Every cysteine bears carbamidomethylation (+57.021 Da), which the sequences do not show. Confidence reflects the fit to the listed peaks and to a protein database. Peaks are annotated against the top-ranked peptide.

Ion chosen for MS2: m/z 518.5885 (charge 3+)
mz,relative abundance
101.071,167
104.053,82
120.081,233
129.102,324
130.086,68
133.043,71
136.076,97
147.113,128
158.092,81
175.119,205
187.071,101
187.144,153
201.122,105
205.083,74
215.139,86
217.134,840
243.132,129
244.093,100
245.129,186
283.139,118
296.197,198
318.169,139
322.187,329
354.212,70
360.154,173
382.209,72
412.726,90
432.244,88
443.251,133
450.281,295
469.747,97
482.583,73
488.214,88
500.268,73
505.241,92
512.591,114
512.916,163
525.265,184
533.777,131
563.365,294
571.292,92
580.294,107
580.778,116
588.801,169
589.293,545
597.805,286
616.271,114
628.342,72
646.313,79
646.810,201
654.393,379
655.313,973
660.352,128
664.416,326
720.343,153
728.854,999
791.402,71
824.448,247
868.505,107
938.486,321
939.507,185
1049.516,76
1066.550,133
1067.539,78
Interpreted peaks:
m/z 101.071: imm(Q)
m/z 120.081: imm(F)
m/z 133.043: imm(C(cam))
m/z 158.092: y1-NH3
m/z 175.119: y1
m/z 187.144: internal TL-CO
m/z 215.139: internal TL
m/z 217.134: a2
m/z 244.093: internal DQ
m/z 245.129: b2
m/z 322.187: y2
m/z 360.154: b3
m/z 412.726: y6++
m/z 450.281: y3
m/z 469.747: y7++
m/z 488.214: b4
m/z 512.591: p-H2O+++
m/z 512.916: p-NH3+++
m/z 525.265: y8-NH3++
m/z 533.777: y8++
m/z 563.365: y4
m/z 588.801: y9-H2O++
m/z 589.293: y9-NH3++
m/z 597.805: y9++
m/z 616.271: b5
m/z 646.313: y10-H2O++
m/z 646.810: y10-NH3++
m/z 655.313: y10++
m/z 664.416: y5
m/z 720.343: y11-NH3++
m/z 728.854: y11++
m/z 824.448: y6
m/z 938.486: y7
m/z 1049.516: y8-NH3
m/z 1066.550: y8
m/z 1067.539: y8 M+1
Rank 1: PFDQQNCTLKFR
Confidence: very strong
Mods: only the fixed ones; Molecular formula: C68H104N20O20S; Monoisotopic mass: 1552.7456 Da; Mass error: -1.3 ppm; Bonds covered: 11 of 11; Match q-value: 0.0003; Order taken from the database: none

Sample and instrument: Spectra were recorded on Orbitrap Fusion ETD using HCD fragmentation. Source: synthetic peptides.